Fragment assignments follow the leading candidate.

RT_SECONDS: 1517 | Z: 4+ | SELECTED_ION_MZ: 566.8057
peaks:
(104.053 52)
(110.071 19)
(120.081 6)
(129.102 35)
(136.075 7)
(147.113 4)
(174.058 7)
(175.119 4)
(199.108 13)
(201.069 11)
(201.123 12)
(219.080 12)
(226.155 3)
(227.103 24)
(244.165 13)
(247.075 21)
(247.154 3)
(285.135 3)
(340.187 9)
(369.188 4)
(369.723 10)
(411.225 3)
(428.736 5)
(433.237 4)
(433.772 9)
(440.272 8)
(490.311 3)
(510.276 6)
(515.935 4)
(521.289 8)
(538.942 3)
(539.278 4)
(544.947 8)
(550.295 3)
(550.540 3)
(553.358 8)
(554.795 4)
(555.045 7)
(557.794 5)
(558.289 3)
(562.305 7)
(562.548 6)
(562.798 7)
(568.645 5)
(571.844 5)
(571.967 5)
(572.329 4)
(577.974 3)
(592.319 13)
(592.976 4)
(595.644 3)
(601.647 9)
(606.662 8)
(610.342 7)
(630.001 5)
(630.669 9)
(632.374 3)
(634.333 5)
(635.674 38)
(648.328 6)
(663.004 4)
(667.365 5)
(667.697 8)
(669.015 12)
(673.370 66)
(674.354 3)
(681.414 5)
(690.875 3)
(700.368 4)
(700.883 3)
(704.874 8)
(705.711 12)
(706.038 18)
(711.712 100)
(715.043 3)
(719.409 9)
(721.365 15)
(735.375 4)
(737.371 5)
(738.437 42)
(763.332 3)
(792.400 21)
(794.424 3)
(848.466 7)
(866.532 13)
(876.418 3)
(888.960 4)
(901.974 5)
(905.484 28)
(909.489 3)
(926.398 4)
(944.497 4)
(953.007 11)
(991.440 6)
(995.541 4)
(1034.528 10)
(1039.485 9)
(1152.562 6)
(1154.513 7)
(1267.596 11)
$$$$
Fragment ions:
110.071  immonium H
120.081  b2-17^2
129.102  y1-18
147.113  y1
226.155  y2-18
244.165  y2
369.188  b6^2
428.736  y8^2
433.237  b7^2
515.935  b13^3
521.289  b4
544.947  b14^3
562.305  parent-18^4
562.548  parent-17^4
562.798  parent-17^4 isotope
577.974  b15^3
601.647  b16^3
632.374  y6
648.328  b11^2
674.354  b18^3
700.368  y13^2
704.874  b12^2
719.409  y7
737.371  b6
901.974  b16^2
Top candidate: VRQHTDKVDCLLHSVAFAPK
ID confidence: 90%
Mods: none
Chemical formula: C100H162N30O28S
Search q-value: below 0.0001
Source protein: Enoyl-[acyl-carrier-protein] reductase [NADH] (Amuc_1642, B2UM18)
Residues: 82-101
Organism: Akkermansia muciniphila

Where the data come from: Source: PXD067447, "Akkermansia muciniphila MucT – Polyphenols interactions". Biological source: Akkermansia muciniphila ATCC BAA-835. Sample conditions: strain: MucT (ATCC BAA-835); material: cells; medium: basal medium; treatment: vehicle control; time: 21 h. Proteolysis: trypsin. The mass spectrometer used was Orbitrap Exploris 480, with HCD as the fragmentation method.